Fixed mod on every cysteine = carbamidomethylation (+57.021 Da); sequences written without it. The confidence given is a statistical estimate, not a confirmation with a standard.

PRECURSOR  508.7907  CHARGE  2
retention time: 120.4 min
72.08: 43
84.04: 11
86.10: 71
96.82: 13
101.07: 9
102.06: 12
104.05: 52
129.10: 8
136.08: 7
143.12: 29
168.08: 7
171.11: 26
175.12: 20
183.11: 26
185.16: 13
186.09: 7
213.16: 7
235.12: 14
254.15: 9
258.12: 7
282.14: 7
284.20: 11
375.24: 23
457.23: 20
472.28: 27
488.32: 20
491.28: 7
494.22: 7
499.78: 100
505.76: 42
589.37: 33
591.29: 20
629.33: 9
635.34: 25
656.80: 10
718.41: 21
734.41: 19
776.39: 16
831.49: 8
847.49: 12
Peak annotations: imm. E-H2O (84.04); imm. L/I (86.10); a1 (101.07); imm. E (102.06); b2-H2O (168.08); y1 (175.12); b2 (186.09); b3-NH3 (282.14); y3 (375.24); y4 (488.32); parent-H2O^2+ (499.78); y5 (589.37); y6 (718.41); y7 (831.49)
What it could be:
1) QGLETLSLR: 99%
PTMs: none | Molecular formula: C43H77N13O15 | Monoisotopic mass: 1015.5662 Da | Neutral mass: 1015.567 Da | Stretches of unproven order: Q1-G2, S7-L8

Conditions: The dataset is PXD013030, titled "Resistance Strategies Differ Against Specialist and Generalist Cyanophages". Conditions of this sample: organism: Synechococcus; treatment: uninfected. The digest was prepared with trypsin. Note that the data were acquired on Q Exactive with HCD fragmentation.